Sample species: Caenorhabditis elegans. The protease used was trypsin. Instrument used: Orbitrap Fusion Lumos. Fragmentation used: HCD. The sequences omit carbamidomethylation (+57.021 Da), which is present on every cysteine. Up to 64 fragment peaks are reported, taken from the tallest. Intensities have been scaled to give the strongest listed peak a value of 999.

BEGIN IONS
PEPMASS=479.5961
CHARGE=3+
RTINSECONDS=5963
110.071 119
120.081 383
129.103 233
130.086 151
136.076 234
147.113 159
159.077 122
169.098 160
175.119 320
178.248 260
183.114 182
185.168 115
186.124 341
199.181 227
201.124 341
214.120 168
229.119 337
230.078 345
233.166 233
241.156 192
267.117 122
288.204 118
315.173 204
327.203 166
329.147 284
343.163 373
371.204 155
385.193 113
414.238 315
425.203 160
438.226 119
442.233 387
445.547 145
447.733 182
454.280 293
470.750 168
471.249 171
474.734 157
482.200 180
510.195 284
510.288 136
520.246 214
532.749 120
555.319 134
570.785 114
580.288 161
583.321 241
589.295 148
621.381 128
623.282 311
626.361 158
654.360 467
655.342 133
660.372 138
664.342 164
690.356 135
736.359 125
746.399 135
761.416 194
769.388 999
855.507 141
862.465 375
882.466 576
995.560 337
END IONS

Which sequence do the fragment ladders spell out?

Precursor m/z = 479.5961, charge = 3+, neutral mass = 1435.766 Da.

y ladder, starting at 19.018 for water plus a proton, read from the C-terminus:
y1 147.113: +128.095 = K
y? 454.280: +307.167 = a gap, left open
y? 583.321: +129.041 = E
y? 654.360: +71.039 = A
y? 769.388: +115.028 = D
y? 882.466: +113.078 = L/I
y? 995.560: +113.094 = L/I
From the final y ion to the whole peptide (MH+): 441.21 = a gap, left open

b ions, from the N-terminus, starting at a proton (1.007):
b2 229.119: +228.112 = a gap that may be D + L/I, or E + V, or M + P (this step gives no order)
b3 343.163: +114.044 = N
b4 442.233: +99.070 = V
b5 555.319: +113.086 = L/I

The steps fix [228.112 Da]NVLLDAE[307.167 Da]K, where a mass stands for residues that they leave open. L stands for leucine or isoleucine, which have the same mass.

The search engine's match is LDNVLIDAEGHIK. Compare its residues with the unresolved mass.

LD weighs 228.111, for the gap of 228.112.
GHI weighs 307.164, for the gap of 307.167.
The peptide's calculated mass is 1435.767 Da.

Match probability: 99%
Assigned peaks: 769.388: y7; 882.466: y8; 654.360: y6; 442.233: b4; 343.163: b3; 201.124: a2; 229.119: b2; 995.560: y9; 414.238: a4; 454.280: y4; 329.147: internal DNV; 583.321: y5; 129.103: y1-H2O; 327.203: internal NVL; 580.288: b11-H2O^2; 425.203: b4-NH3; 147.113: y1; 130.086: y1-NH3; 589.295: b11^2; 555.319: b5; 110.071: immonium H; 385.193: y7^2